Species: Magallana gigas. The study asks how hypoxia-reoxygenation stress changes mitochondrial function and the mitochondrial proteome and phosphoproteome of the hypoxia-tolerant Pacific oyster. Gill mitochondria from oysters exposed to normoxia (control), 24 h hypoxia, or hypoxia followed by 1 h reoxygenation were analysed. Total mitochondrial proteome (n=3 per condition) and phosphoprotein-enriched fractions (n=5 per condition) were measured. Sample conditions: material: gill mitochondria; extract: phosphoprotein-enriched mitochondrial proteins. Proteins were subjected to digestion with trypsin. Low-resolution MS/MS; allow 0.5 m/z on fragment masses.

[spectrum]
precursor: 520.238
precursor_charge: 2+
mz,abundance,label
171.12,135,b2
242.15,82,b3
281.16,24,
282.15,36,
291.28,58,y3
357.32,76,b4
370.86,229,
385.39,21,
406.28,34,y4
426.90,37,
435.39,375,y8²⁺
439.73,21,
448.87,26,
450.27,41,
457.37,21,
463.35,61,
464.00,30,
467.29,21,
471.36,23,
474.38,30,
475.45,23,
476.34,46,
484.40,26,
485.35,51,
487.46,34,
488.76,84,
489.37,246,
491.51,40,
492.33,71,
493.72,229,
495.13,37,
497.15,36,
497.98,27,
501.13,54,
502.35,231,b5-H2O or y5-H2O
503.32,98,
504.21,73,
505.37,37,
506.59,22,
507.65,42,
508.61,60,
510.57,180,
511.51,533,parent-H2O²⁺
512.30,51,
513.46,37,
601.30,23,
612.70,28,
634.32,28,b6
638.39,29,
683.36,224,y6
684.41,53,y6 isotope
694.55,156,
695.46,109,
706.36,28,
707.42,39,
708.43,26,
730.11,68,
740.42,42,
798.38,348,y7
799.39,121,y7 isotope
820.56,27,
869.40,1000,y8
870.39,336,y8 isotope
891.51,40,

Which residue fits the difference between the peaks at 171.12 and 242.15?
The spacing of 71.03 matches alanine (A), whose residue mass is 71.04.

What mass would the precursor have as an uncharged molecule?
Neutral mass = 2 × (m/z − 1.00728) = 1038.461 Da.

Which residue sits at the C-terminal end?
K = lysine.

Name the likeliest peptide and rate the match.
#1 GIADYNDGSK - almost certain

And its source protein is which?
Uncharacterized protein (CGI_10028468, K1S2Y0), residues 575 to 584; it is shared, with other genes numbering 2.

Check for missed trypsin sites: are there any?
No, none.